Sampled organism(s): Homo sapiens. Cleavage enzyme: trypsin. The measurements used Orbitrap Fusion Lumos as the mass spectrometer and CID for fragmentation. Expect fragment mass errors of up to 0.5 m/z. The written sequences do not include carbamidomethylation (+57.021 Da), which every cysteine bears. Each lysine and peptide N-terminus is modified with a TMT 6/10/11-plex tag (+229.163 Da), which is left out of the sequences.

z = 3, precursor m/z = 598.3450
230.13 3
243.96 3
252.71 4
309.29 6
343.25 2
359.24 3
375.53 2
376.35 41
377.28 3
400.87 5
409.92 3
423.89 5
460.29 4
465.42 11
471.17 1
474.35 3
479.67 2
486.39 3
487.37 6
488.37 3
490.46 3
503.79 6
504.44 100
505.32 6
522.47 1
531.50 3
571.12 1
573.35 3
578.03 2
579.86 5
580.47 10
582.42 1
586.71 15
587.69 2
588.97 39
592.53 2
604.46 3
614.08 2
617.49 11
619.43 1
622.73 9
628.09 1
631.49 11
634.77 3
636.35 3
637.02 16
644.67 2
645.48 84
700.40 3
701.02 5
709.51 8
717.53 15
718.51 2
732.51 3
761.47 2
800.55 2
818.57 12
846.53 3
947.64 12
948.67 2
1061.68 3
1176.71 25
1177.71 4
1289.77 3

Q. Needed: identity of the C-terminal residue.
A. The residue is lysine (K).

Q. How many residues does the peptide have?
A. Residue count: 11.

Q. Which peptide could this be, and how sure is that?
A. FLNLTENDIQK 99%

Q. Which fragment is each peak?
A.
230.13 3 unassigned
243.96 3 unassigned
252.71 4 y2^2
309.29 6 y3^2
343.25 2 unassigned
359.24 3 unassigned
375.53 2 unassigned
376.35 41 y1
377.28 3 unassigned
400.87 5 b5-H2O^2
409.92 3 b5^2
423.89 5 y5^2
460.29 4 unassigned
465.42 11 b6-H2O^2
471.17 1 unassigned
474.35 3 b6^2
479.67 2 unassigned
486.39 3 y2-H2O
487.37 6 y2-NH3
488.37 3 unassigned
490.46 3 b2
503.79 6 unassigned
504.44 100 y2
505.32 6 y2+i
522.47 1 unassigned
531.50 3 b7^2
571.12 1 unassigned
573.35 3 unassigned
578.03 2 unassigned
579.86 5 b8-H2O^2
580.47 10 unassigned
582.42 1 unassigned
586.71 15 y8-H2O^2 or y8-NH3^2
587.69 2 unassigned
588.97 39 b8^2
592.53 2 unassigned
604.46 3 b3
614.08 2 unassigned
617.49 11 y3
619.43 1 unassigned
622.73 9 unassigned
628.09 1 unassigned
631.49 11 unassigned
634.77 3 unassigned
636.35 3 unassigned
637.02 16 unassigned
644.67 2 unassigned
645.48 84 b9^2
700.40 3 unassigned
701.02 5 unassigned
709.51 8 unassigned
717.53 15 b4
718.51 2 b4+i
732.51 3 y4
761.47 2 unassigned
800.55 2 unassigned
818.57 12 b5
846.53 3 y5
947.64 12 b6
948.67 2 b6+i
1061.68 3 b7
1176.71 25 b8
1177.71 4 b8+i
1289.77 3 b9

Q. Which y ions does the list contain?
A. y1, y2, y3, y4 and y5.

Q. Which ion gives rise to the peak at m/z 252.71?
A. The signal at m/z 252.71 corresponds to y2^2, namely the last 2 residues (QK), charge 2+.

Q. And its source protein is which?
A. Lymphocyte cytosolic protein 2 (LCP2, Q13094), residues 46 to 56.